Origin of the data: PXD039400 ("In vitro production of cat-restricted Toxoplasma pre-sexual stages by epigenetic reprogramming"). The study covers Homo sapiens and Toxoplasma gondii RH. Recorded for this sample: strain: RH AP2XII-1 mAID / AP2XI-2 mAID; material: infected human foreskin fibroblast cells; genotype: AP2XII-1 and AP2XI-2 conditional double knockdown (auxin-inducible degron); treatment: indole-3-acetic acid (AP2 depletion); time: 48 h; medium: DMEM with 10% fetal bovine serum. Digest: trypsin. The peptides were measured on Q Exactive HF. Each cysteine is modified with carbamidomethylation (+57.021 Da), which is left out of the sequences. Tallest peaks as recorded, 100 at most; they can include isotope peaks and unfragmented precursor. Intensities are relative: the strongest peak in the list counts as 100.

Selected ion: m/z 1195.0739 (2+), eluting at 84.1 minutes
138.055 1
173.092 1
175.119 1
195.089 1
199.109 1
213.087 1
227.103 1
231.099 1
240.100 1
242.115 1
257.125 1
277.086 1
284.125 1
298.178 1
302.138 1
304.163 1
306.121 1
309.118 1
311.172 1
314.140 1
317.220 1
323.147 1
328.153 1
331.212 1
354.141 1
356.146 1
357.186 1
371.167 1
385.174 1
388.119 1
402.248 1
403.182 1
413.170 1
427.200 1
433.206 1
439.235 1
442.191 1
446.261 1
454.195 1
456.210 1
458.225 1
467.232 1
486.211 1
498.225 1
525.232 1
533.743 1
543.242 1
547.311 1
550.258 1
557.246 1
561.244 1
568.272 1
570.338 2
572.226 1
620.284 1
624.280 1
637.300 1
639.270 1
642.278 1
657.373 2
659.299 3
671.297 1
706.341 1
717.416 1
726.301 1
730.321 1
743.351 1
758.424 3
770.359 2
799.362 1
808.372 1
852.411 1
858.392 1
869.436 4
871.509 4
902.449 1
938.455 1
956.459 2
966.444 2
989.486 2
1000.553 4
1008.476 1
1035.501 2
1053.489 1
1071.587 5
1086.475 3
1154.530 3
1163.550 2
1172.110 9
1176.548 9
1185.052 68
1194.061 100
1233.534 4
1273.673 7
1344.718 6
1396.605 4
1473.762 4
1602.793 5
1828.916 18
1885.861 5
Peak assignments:
y3	317.220
y4	446.261
y5	547.311
y7	717.416
b2	195.089
b3	323.147
b4	486.211
b5	557.246
b6	671.297
b7	770.359
b8	869.436
b9	956.459
b3-NH3	306.121
b8-NH3	852.411
b9-H2O	938.455
b11-NH3	1154.530
Best match: HGQYANVVSTNDEEQGLTELGK
Posterior probability: 90%
Could also be: nothing close
PTMs: none
Chemical formula: C100H157N29O39
Calculated mass: 2388.1193 Da
Mass error: +5.8 ppm
Bonds covered: 12 of 21
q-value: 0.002
Organism: Toxoplasma gondii
Precursor neutral mass: 2388.133 Da
Residues whose order the peaks leave open: H1-G2, T10-Q15, G16-L17, L20-K22